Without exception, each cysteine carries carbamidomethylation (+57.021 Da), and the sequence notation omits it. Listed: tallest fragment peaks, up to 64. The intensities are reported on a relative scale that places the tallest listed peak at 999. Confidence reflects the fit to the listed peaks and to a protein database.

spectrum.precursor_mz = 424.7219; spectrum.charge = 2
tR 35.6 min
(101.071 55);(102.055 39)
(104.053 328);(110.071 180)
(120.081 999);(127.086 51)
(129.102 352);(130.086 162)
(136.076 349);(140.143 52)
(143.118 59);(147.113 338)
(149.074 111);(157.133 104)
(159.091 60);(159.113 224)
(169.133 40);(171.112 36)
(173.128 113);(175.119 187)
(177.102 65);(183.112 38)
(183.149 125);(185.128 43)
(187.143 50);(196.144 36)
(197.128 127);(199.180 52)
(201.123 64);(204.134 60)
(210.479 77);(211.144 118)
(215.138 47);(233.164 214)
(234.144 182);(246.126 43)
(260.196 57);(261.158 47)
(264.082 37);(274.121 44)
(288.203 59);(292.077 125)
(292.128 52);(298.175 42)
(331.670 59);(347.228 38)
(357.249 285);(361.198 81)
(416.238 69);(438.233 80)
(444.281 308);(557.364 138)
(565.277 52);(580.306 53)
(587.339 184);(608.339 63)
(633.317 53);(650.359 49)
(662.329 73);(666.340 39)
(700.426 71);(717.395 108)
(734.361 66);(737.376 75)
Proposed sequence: MCLPLSK
ID confidence: very high
Other possibilities: none
Elemental formula: C36H65N9O10S2; Monoisotopic mass: 847.4296 Da; Bonds covered: 6 of 6; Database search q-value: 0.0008; From protein: Protein FAM151A-like (LOC116290934, A0A6P8HDZ8); Position in protein: 22-28
Ion assignments: imm(M) = 104.053; y1-H2O = 129.102; y1-NH3 = 130.086; y1 = 147.113; y2 = 234.144; a2 = 264.082; b2 = 292.077; int(PLS) = 298.175; y3 = 347.228; y4 = 444.281; y5 = 557.364; y6 = 717.395

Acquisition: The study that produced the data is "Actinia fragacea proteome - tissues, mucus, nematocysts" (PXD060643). This sample is of Actinia fragacea origin. Proteome survey of the sea anemone Actinia fragacea, comparing the venomous nematocyst extract with four tissues (acrorhagi, tentacles, mesenteric filaments, column) and mucus secretion. Nematocysts were isolated from pooled tentacles of specimen batches, and tissues and mucus were dissected from three specimens, to catalogue toxins, antimicrobial peptides and other bioactive proteins. Sample details: material: nematocysts; extract: SDT buffer protein extract, trypsin digest. The digestion used trypsin. The spectra were recorded on Q Exactive HF.